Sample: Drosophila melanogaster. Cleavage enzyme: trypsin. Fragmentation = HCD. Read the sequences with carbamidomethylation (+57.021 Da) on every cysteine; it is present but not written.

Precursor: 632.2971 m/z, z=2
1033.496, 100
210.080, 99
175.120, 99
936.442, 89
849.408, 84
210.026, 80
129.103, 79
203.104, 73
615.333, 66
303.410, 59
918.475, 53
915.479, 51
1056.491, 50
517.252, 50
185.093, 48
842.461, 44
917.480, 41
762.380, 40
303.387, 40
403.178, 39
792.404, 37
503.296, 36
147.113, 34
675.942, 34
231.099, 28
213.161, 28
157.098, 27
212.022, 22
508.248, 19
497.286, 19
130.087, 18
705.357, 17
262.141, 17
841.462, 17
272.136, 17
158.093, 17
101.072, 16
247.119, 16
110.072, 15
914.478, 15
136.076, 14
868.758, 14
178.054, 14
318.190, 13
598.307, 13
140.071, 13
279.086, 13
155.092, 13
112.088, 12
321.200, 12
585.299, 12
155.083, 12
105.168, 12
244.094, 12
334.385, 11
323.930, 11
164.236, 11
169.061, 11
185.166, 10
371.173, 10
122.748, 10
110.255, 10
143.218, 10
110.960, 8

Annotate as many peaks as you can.
1033.496 = y11, 175.120 = y1, 936.442 = y10, 849.408 = y9, 203.104 = a2, 517.252 = y11++, 762.380 = y8, 503.296 = y5, 231.099 = b2, 508.248 = y11-H2O++, 705.357 = y7, 158.093 = y1-NH3, 112.088 = immonium R-NH3, 244.094 = int. DAG

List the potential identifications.
TEPSSGSDAGSIR (99%)